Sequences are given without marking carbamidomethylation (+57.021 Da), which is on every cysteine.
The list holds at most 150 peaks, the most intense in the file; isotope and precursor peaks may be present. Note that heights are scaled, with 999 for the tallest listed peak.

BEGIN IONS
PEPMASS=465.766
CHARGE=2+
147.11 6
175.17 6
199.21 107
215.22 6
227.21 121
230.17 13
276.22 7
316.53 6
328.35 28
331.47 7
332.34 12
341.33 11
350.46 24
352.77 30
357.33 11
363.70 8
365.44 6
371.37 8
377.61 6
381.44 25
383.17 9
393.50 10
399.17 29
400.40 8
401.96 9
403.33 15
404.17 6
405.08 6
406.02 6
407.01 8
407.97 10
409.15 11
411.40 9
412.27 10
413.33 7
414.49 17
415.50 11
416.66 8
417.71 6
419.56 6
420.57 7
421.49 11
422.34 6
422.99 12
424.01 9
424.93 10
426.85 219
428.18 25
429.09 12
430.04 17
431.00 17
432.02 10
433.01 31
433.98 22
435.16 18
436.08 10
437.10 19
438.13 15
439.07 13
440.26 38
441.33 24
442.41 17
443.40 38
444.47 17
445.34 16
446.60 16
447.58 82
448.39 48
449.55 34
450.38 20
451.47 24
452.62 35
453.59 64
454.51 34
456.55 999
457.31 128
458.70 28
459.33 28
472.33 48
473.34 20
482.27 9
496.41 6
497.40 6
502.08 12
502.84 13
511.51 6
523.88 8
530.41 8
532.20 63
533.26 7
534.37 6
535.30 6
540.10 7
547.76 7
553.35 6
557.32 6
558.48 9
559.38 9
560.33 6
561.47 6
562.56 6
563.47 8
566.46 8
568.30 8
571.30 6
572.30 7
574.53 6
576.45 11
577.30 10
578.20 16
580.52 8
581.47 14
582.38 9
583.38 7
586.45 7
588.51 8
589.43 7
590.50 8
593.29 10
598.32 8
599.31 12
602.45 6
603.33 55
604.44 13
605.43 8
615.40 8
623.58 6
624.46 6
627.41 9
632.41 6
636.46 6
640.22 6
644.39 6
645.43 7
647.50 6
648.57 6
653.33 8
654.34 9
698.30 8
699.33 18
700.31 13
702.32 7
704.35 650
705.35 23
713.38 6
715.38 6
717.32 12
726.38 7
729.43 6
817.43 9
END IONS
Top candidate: IITAAENAK, 99%
Chemical formula: C40H71N11O14
Calculated monoisotopic mass: 929.5182 Da
Cleavages seen: 3 of 8
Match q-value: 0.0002
Assigned peaks: 199.21 -> a2, 227.21 -> b2, 328.35 -> b3, 352.77 -> y7++, 381.44 -> b4-H2O, 399.17 -> b4, 456.55 -> precursor-H2O++, 532.20 -> y5, 533.26 -> y5 13C, 603.33 -> y6, 604.44 -> y6 13C, 704.35 -> y7, 705.35 -> y7 13C

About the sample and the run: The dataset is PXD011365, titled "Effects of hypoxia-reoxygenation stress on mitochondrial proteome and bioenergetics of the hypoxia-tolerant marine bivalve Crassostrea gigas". Sample species: Magallana gigas. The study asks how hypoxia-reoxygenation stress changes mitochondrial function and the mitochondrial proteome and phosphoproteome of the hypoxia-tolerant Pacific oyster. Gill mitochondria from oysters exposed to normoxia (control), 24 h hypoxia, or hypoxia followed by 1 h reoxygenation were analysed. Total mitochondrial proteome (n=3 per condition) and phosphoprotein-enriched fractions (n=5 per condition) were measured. The sample: material: gill mitochondria; extract: phosphoprotein-enriched mitochondrial proteins. Proteins were digested with trypsin. Fragment masses are of low resolution, good to about 0.5 m/z.